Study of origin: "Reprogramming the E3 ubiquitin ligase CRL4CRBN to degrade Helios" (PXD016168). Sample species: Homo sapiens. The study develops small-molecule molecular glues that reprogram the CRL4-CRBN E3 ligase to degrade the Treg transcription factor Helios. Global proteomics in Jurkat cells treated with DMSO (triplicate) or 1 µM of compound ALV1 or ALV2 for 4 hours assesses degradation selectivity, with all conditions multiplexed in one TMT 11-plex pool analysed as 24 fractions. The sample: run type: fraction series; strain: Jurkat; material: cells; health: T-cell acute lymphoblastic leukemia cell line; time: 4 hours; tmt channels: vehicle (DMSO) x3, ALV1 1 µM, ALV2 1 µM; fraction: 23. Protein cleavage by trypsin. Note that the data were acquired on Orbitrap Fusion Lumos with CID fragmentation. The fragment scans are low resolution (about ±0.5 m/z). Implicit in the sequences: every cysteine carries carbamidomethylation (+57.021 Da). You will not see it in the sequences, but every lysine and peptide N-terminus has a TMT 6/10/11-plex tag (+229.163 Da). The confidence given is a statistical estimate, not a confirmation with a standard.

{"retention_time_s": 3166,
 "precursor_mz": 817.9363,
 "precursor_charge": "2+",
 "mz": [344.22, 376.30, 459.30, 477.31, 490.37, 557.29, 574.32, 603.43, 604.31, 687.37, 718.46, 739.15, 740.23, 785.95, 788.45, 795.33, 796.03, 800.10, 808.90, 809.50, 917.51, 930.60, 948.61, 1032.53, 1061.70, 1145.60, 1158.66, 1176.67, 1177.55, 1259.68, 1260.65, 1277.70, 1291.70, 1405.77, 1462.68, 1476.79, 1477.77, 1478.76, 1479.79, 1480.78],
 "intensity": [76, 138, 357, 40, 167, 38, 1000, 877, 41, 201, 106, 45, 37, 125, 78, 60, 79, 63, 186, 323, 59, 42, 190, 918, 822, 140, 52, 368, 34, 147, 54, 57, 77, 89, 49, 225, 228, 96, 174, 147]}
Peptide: NDDIETDINK
Match probability: 98%
Chemical formula: C63[13C]8H117N15[15N]2O26 | Calculated monoisotopic mass: 1633.8565 Da | Mass error: +1.0 ppm | Share of listed intensity explained: 77% | Backbone bonds with an ion: 8 of 9 | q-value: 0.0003 | Source protein: Cytosolic carboxypeptidase 1 (AGTPBP1, Q9UPW5) | Taxon: Homo sapiens
Annotated peaks: b3 (574.32), b7 (1032.53), y3 (603.43), y7 (1061.70), y8 (1176.67), b2 (459.30), b4 (687.37), y6 (948.61), precursor-18^2+ (808.90), y2 (490.37), b9 (1259.68), b8 (1145.60), y1 (376.30), y4 (718.46), a5 (788.45), y9 (1291.70), b1 (344.22), b6 (917.51), b9 M+1 (1260.65), y8-18 (1158.66), y6-18 (930.60), y3 M+1 (604.31), b3-17 (557.29), y8 M+1 (1177.55)